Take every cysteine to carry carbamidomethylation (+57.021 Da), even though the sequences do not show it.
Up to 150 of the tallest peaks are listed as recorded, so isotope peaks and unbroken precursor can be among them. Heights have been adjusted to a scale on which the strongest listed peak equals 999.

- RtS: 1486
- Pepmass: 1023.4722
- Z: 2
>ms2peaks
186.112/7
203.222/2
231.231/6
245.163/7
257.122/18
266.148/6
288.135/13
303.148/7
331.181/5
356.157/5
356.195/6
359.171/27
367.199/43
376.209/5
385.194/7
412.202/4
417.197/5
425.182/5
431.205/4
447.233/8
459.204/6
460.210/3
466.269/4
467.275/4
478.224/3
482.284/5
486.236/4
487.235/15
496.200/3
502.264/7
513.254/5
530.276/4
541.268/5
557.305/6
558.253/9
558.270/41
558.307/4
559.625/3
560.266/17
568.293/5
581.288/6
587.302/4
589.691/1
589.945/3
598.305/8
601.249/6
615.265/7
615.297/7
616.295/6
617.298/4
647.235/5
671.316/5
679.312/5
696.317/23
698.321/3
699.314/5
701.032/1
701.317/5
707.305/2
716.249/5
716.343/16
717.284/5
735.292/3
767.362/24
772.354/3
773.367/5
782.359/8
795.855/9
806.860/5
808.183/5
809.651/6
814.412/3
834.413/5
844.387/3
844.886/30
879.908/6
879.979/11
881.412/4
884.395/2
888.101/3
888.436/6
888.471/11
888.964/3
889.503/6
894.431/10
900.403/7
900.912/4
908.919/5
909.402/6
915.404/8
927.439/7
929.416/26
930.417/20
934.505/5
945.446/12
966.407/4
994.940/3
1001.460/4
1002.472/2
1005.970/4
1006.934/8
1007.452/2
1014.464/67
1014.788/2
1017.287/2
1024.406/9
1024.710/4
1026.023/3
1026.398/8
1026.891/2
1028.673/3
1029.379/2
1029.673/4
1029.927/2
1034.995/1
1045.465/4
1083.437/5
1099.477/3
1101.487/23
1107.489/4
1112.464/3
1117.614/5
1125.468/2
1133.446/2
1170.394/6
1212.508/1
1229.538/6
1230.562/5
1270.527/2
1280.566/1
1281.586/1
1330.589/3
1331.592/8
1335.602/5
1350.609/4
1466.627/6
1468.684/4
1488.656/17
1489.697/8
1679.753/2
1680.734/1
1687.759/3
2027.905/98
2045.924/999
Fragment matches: 367.199 = y3 +YGK | 466.269 = y4 +V | 581.288 = y5 +D | 696.317 = y6 +D | 767.362 = y7 +A | 1101.487 = y10 +GNY | 1229.538 = y11 +Q | 615.265 = y11++ | 1330.589 = y12 +T | 1488.656 = y14 +GT | 1687.759 = y16 +QA | 844.387 = y16++ | 879.908 = y17++ +A | 288.135 = b3 +MVG | 359.171 = b4 +A | 487.235 = b5 +Q | 558.270 = b6 +A | 615.297 = b7 +G | 716.343 = b8 +T | 945.446 = b10 +TQ | 1350.609 = b14 | 1679.753 = b17 +DDV | 1212.508 = y11-NH3 | 707.305 = y13-H2O++ | 698.321 = b8-H2O | 699.314 = b8-NH3 | 927.439 = b10-H2O | 1099.477 = b12-NH3 | 331.181 = a4 | 530.276 = a6 | 587.302 = a7 | 1014.464 = precursor-H2O++ | 2045.924 = precursor | 257.122 = internal GAQ | 356.195 = internal VGAQ | 616.295 = b7 M+1 | 617.298 = b7 M+2
Peptide candidates:
1. MVGAQAGTTQGNYADDVYGK [high]
Elemental formula: C86H132N24O32S; Calculated mass: 2044.9160 Da; Precursor mass error: +6.8 ppm; Intensity explained: 68%; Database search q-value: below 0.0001; Protein: Amino acid ABC transporter, periplasmic amino acid-binding protein (BruAb2_0594, Q578C7); Taxon: Brucella abortus; Observed mass: 2044.930 Da; Residues whose order the peaks leave open: M1-G3, G11-Y13, Y18-K20

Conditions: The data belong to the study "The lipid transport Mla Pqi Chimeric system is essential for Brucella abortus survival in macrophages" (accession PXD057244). Sample origin: Brucella abortus. Digestion of the proteins employed trypsin. The mass spectrometer used for acquisition was timsTOF Pro.